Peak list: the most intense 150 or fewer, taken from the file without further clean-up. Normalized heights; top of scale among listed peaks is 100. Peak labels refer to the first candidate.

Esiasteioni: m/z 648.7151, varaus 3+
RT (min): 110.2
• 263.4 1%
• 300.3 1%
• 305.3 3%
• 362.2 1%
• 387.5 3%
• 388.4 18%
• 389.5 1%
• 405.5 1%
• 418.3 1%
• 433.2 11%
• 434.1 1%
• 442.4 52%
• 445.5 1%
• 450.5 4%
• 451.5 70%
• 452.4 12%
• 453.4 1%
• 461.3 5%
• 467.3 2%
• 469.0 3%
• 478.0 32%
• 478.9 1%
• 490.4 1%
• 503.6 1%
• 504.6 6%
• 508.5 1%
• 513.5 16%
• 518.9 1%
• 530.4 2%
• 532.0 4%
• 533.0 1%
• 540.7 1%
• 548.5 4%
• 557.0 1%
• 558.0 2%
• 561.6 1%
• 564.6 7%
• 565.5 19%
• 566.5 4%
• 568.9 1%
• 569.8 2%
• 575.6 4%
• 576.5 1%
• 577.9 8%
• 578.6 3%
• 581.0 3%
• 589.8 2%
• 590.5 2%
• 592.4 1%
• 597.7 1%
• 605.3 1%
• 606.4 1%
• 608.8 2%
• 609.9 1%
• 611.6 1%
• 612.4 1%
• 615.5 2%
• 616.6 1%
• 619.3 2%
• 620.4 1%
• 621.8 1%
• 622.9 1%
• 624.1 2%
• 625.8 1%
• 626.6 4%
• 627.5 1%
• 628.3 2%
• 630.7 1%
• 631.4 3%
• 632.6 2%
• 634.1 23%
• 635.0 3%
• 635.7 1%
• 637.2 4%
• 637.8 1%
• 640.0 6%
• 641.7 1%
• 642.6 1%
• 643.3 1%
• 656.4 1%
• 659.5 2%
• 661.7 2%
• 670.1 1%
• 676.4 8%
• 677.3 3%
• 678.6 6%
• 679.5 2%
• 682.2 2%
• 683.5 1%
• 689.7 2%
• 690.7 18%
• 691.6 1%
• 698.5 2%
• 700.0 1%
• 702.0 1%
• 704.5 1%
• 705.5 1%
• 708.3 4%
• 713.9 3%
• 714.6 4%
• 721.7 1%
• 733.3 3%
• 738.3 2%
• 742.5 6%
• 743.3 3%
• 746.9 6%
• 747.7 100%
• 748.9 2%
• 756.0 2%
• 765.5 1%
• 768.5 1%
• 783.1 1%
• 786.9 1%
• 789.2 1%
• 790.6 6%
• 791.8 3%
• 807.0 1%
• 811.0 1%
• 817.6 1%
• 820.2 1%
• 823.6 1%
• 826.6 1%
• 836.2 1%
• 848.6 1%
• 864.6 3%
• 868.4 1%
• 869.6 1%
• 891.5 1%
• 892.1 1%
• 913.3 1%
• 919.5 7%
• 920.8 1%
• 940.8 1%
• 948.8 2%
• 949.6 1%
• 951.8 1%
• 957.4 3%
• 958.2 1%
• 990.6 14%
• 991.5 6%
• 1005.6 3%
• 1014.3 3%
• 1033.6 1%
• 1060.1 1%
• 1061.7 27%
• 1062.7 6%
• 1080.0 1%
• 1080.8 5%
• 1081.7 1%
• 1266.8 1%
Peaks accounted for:
y1 +K[TMTpro] 451.5
y2++ +K[TMTpro] 442.4
y3++ +A 478.0
y4++ +A 513.5
b4 461.3
b5 +S 548.5
b7 +EL 790.6
b8 +E 919.5
b9 +A 990.6
b10 +A 1061.7
b11++ +K[TMTpro] 747.7
b5-H2O 530.4
y1 isotope 452.4
b9 isotope 991.5
b10 isotope 1062.7
First choice: [Acetyl]-ATFVSELEAAK[TMTpro]K[TMTpro]
Confidence: almost certain
Matched intensity: 52%; Cleavages seen: 7 of 11; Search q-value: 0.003; Taxon: Homo sapiens

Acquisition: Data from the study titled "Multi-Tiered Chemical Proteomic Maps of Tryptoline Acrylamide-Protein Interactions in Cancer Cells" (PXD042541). The sample was obtained from Homo sapiens. Proteins were proteolysed with trypsin. The spectra were recorded with CID fragmentation. Expect fragment mass errors of up to 0.5 m/z.